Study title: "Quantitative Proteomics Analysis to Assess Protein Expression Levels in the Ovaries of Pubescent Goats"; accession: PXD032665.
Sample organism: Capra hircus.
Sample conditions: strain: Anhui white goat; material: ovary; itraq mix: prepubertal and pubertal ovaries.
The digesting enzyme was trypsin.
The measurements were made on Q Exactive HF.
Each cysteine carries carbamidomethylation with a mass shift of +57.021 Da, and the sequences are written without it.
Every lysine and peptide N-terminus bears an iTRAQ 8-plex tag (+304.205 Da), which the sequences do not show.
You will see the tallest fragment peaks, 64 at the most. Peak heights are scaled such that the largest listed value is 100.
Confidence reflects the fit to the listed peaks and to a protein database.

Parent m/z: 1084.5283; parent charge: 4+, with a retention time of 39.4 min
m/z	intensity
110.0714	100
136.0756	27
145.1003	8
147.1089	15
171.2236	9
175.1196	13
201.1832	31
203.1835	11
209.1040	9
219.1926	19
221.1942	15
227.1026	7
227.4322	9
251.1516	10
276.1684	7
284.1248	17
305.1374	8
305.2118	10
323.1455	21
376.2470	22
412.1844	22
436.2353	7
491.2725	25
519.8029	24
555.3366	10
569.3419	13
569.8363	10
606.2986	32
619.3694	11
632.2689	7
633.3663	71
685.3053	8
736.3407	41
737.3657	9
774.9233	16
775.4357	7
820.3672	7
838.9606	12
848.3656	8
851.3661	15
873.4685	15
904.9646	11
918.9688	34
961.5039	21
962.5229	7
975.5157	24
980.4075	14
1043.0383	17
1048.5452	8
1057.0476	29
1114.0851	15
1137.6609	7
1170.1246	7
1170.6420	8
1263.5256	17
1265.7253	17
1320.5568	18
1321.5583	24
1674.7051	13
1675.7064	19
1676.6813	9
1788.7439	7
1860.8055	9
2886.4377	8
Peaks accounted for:
175.1196,y1
276.1684,y2
736.3407,y6
851.3661,y7
980.4075,y8
1263.5256,y11
632.2689,y11++
1320.5568,y12
1674.7051,y15
1788.7439,y16
376.2470,b1
491.2725,b2
606.2986,b3
519.8029,b4++
1137.6609,b5
569.3419,b5++
1265.7253,b6
633.3663,b6++
774.9233,b9++
838.9606,b10++
918.9688,b11++
975.5157,b12++
1057.0476,b13++
1170.1246,b15++
1321.5583,y23-NH3++
1048.5452,b13-NH3++
209.1040,int HA
227.1026,int PE
251.1516,int LH
284.1248,int PGE
323.1455,int HAN
412.1844,int QPGE
110.0714,imm(H)
136.0756,imm(Y)
305.2118,whole tag
1675.7064,y15 iso1
Interpretation: ADDKVQPGEQCLYILHANPEQGPGEEDSNCVTR [0.99]
PTMs: only the fixed ones; Elemental formula: C168[13C]14H288N52[15N]2O64S2; Matched intensity: 70%; Backbone bonds with an ion: 21 of 32; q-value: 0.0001